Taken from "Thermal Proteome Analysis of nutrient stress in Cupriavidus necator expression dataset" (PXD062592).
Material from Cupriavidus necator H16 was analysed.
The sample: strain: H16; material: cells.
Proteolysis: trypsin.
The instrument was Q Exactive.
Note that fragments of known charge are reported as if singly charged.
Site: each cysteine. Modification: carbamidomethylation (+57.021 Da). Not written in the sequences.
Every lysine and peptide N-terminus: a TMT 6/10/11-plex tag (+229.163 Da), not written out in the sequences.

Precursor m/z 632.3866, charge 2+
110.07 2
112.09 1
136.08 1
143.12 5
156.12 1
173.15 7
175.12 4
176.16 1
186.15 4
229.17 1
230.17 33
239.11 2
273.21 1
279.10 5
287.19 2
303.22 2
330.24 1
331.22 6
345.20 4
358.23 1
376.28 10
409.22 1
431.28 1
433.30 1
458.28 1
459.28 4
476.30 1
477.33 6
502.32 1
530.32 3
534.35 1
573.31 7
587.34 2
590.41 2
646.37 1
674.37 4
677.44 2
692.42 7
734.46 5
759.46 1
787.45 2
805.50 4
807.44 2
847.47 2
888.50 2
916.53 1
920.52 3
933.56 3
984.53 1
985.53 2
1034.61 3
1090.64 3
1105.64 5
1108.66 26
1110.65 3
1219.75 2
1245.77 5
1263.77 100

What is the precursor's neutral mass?
M = (m/z − 1.00728) × 2 = 1262.759 Da.

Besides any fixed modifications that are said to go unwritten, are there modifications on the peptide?
Negative.

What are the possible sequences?
TQAGSITK
Posterior probability: 0.99

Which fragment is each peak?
[(376.28, "y1"), (477.33, "y2"), (590.41, "y3"), (677.44, "y4"), (734.46, "y5"), (805.50, "y6"), (933.56, "y7"), (331.22, "b1"), (459.28, "b2"), (530.32, "b3"), (587.34, "b4"), (674.37, "b5"), (787.45, "b6"), (888.50, "b7"), (916.53, "y7-17"), (458.28, "y7-18^2+"), (303.22, "a1"), (431.28, "a2"), (502.32, "a3"), (646.37, "a5"), (759.46, "a6"), (1263.77, "p"), (230.17, "whole tag")]

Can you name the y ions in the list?
y1, y2, y3, y4, y5, y6 and y7.

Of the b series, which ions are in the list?
b1, b2, b3, b4, b5, b6 and b7.